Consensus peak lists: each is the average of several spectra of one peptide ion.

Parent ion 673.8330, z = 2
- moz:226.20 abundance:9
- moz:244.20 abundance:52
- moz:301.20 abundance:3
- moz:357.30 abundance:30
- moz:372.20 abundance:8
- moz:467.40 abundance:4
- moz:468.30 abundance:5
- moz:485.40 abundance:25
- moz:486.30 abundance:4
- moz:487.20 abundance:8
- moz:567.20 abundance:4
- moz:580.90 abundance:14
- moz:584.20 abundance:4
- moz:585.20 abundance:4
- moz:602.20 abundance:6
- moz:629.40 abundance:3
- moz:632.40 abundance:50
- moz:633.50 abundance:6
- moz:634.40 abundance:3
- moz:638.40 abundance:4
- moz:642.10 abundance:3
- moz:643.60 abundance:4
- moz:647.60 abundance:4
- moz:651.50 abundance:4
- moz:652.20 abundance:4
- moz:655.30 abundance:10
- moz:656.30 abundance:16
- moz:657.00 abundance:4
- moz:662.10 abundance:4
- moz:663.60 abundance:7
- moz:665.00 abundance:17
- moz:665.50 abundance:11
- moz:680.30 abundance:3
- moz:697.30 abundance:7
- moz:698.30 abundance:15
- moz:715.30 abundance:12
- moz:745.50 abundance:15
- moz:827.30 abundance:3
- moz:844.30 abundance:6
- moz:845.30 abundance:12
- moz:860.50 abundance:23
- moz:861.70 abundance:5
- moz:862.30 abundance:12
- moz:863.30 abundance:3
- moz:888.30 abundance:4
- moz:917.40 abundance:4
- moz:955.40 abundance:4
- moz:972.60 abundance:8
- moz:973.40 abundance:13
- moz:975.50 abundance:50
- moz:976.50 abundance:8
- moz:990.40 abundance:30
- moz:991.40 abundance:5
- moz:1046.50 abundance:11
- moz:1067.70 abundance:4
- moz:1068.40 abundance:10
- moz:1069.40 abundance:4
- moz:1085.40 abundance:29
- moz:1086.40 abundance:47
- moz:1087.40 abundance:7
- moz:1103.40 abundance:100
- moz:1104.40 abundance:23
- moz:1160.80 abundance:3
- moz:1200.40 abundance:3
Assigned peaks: {"1103.40": "b10", "244.20": "y2", "975.50": "y8", "632.40": "y5", "1086.40": "b10-NH3", "990.40": "b9", "357.30": "y3", "485.40": "y4", "860.50": "y7", "1104.40": "b10 isotope", "665.00": "precursor-H2O++", "698.30": "b7-NH3", "745.50": "y6", "580.90": "y10++", "973.40": "b9-NH3", "715.30": "b7", "862.30": "b8", "845.30": "b8-NH3", "1046.50": "y9", "226.20": "y2-H2O", "487.20": "b5", "372.20": "b4", "976.50": "y8 isotope", "1087.40": "b10-NH3 isotope", "697.30": "b7-H2O", "633.50": "y5 isotope", "844.30": "b8-H2O", "602.20": "b6", "991.40": "b9 isotope", "468.30": "y4-NH3", "638.40": "y11++", "585.20": "b6-NH3", "467.40": "y4-H2O", "584.20": "b6-H2O", "486.30": "y4 isotope", "301.20": "b3", "863.30": "b8 isotope"}
Potential peptides: {"ADNADDLFQIPK": "99%"}
Modified residues: none | Elemental formula: C59H91N15O21 | Matched intensity: 80% | Cleavages seen: 10 of 11 | Residues the ladder does not order: P11-K12

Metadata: Species: Schizosaccharomyces pombe. How were the ions fragmented? By CID. Fragment m/z values are accurate only to about 0.5.